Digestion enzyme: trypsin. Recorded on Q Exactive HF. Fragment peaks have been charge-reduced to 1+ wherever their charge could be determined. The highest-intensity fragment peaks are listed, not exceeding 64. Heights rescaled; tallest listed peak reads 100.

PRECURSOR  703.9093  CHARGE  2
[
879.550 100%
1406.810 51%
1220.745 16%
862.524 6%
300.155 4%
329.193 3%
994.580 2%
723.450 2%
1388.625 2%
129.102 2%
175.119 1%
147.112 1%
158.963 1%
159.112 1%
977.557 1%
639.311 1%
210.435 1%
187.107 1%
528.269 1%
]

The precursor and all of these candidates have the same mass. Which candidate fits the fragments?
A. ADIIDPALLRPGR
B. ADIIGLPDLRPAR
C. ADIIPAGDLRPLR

A

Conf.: 99%
Peak labels:
175.119	y1
300.155	b3
329.193	y3
528.269	b5
862.524	y8-NH3
879.550	y8
977.557	y9-NH3
994.580	y9
1220.745	y11
1406.810	prec